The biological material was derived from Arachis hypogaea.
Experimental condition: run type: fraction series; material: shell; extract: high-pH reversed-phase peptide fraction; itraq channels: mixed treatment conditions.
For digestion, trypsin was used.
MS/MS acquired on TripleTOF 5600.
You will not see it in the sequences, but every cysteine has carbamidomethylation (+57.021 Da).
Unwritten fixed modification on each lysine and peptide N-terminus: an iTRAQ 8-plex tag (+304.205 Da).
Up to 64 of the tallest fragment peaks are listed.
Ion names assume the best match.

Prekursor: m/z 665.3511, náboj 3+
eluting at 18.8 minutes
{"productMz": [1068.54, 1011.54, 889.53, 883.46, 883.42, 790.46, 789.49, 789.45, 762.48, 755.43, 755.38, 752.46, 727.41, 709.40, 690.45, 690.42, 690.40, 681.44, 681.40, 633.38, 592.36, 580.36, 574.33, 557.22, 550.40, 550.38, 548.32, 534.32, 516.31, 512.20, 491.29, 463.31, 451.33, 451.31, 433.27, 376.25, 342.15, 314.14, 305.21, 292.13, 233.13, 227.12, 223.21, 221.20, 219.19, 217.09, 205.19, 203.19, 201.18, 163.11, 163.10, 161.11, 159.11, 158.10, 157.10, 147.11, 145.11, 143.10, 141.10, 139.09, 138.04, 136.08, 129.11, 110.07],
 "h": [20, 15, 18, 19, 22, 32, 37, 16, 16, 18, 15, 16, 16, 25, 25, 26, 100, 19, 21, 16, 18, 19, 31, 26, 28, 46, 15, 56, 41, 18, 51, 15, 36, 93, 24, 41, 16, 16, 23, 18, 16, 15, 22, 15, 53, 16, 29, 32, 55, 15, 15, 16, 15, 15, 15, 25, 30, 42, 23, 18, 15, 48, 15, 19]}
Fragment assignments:
451.31	y1+ +K
550.38	y2+ +V
752.46	y4+ +AM
491.29	b1+ +W
883.46	b4+ +TYQ
1068.54	b6+ +QG
574.33	b2-H2O+
727.41	a3+
136.08	immonium Y
Peptide: WTYQQGSSAMVK - 90%
Elemental formula: C75[13C]14H140N22[15N]2O25S; Cleavages seen: 6 of 11; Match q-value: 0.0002